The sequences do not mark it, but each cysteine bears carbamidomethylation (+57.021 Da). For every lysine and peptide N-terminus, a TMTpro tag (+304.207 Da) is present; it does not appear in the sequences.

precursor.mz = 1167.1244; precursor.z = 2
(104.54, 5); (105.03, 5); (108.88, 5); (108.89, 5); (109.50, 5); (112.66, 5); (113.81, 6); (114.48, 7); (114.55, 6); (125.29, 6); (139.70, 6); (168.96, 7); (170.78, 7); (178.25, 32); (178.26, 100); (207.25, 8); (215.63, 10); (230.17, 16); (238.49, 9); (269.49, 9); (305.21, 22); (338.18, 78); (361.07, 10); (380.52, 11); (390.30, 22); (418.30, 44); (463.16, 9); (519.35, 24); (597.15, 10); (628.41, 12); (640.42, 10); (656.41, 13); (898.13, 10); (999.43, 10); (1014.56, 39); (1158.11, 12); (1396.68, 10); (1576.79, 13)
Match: ITHTGQVYDEKDYR (prob. 90%)
Mods: only the fixed ones
Monoisotopic mass: 2332.2309 Da
Bond coverage: 6 of 13
Order not fixed by the main ion series: G5-D9, E10-D12, Y13-R14
Assignments:
(104.54, 5) = ?; (105.03, 5) = ?; (108.88, 5) = ?; (108.89, 5) = ?; (109.50, 5) = ?; (112.66, 5) = ?; (113.81, 6) = ?; (114.48, 7) = ?; (114.55, 6) = ?; (125.29, 6) = ?; (139.70, 6) = ?; (168.96, 7) = ?; (170.78, 7) = ?; (178.25, 32) = ?; (178.26, 100) = ?; (207.25, 8) = ?; (215.63, 10) = ?; (230.17, 16) = ?; (238.49, 9) = ?; (269.49, 9) = ?; (305.21, 22) = intact tag; (338.18, 78) = y2; (361.07, 10) = ?; (380.52, 11) = ?; (390.30, 22) = a1; (418.30, 44) = b1; (463.16, 9) = ?; (519.35, 24) = b2; (597.15, 10) = ?; (628.41, 12) = a3; (640.42, 10) = ?; (656.41, 13) = b3; (898.13, 10) = ?; (999.43, 10) = ?; (1014.56, 39) = y5; (1158.11, 12) = ?; (1396.68, 10) = ?; (1576.79, 13) = y10

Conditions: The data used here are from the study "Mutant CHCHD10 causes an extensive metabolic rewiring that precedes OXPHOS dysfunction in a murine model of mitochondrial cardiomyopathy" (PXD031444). Biological source: Mus musculus. Sample conditions: material: heart. The protease here was trypsin. The mass spectrometer used was Orbitrap Fusion Lumos, with HCD as the fragmentation method.